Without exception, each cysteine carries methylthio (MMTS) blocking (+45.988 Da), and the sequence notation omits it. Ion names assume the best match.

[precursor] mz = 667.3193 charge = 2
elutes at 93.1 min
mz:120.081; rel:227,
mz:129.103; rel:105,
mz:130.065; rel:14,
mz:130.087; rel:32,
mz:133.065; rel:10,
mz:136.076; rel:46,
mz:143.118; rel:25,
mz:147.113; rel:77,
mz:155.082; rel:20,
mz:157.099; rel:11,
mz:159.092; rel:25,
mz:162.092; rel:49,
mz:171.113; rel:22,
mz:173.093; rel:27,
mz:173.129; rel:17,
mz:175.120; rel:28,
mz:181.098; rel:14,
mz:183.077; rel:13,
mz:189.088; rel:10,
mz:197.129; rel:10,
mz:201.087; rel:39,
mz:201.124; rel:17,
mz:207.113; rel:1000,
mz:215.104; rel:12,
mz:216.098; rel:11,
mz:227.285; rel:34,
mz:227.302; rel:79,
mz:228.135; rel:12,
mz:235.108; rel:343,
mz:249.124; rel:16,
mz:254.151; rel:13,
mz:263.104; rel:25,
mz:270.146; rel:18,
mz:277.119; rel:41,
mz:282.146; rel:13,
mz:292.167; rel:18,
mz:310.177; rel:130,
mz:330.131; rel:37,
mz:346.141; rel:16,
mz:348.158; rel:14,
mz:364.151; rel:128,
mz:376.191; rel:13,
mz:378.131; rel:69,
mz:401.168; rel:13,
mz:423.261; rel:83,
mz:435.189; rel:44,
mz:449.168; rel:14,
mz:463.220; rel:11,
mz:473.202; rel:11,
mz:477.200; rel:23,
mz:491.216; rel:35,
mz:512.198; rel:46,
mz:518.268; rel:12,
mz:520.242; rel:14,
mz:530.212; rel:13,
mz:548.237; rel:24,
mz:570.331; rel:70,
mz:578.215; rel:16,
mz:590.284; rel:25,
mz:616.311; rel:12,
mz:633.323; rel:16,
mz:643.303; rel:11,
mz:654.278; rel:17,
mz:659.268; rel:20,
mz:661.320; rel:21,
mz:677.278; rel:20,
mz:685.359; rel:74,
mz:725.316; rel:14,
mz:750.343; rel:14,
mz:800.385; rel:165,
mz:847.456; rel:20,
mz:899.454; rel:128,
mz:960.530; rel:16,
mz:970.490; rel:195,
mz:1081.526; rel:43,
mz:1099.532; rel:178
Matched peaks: 147.113 -> y1+ +K; 310.177 -> y2+ +Y; 423.261 -> y3+ +L; 570.331 -> y4+ +F; 685.359 -> y5+ +D; 800.385 -> y6+ +D; 899.454 -> y7+ +V; 970.490 -> y8+ +A; 1099.532 -> y9+ +E; 235.108 -> b2+ +SF; 364.151 -> b3+ +E; 435.189 -> b4+ +A; 129.103 -> y1-H2O+; 130.087 -> y1-NH3+; 292.167 -> y2-H2O+; 1081.526 -> y9-H2O+; 346.141 -> b3-H2O+; 207.113 -> a2+; 143.118 -> int AV-CO; 171.113 -> int AV; 173.093 -> int EA-CO; 183.077 -> int EA-H2O; 201.087 -> int EA; 215.104 -> int VD; 249.124 -> int FE-CO; 263.104 -> int DF; 277.119 -> int FE; 330.131 -> int VDD; 348.158 -> int FEA; 378.131 -> int DDF; 401.168 -> int AVDD; 477.200 -> int VDDF; 491.216 -> int DDFL; 120.081 -> F immonium; 136.076 -> Y immonium
Possible peptides: {"SFEAVDDFLYK": 0.99}
Modified residues: none
Intensity explained: 82%
Termini: one end was not made by the enzyme
Order not fixed by the main ion series: S1-F2

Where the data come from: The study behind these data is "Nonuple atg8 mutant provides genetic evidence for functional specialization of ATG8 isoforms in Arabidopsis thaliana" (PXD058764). Organism(s): Arabidopsis thaliana. Conditions of this sample: strain: Col-0; material: seedlings, 7-day-old; extract: streptavidin pull-down of biotinylated proteins, on-bead trypsin digest. Enzyme: trypsin. MS/MS on Orbitrap Exploris 480, fragmentation by HCD.